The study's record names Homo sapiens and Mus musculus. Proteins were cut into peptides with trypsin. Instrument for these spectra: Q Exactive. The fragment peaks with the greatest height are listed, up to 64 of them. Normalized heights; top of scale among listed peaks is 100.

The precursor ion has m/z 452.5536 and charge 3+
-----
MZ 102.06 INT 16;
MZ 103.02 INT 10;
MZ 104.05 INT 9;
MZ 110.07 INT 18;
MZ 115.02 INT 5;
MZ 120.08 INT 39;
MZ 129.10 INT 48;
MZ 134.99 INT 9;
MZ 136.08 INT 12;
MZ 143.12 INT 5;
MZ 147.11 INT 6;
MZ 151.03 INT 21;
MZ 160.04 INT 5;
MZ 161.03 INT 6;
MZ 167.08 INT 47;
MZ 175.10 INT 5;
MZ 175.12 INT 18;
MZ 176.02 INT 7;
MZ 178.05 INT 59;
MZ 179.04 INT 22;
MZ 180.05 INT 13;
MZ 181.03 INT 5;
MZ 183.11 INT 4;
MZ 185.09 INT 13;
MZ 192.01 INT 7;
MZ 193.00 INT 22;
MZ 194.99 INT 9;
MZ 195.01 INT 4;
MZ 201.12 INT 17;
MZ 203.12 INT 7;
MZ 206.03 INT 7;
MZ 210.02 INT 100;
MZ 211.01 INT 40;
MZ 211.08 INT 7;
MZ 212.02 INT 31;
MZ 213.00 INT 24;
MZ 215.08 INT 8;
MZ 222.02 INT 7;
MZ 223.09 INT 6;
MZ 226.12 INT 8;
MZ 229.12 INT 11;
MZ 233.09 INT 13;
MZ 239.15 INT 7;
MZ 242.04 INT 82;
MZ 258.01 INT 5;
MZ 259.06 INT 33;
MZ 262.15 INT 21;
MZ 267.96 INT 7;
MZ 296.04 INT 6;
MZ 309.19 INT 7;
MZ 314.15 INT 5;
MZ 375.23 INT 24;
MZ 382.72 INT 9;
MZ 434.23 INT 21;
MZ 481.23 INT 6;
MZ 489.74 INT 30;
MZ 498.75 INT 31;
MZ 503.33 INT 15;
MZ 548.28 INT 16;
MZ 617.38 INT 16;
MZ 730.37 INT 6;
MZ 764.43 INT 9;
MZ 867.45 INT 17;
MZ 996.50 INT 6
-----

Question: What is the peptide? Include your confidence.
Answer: EMVECFNKISR
Certainty: firm

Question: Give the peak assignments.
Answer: 102.06 a1, 104.05 M immonium, 120.08 F immonium, 175.12 y1, 233.09 a2, 262.15 y2, 309.19 y5^2+, 375.23 y3, 382.72 y6^2+, 434.23 y7^2+, 489.74 y8-H2O^2+, 498.75 y8^2+, 503.33 y4, 548.28 y9^2+, 617.38 y5, 764.43 y6, 867.45 y7, 996.50 y8

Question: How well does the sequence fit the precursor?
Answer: With a calculated m/z of 452.5531, the error comes to +1.2 ppm.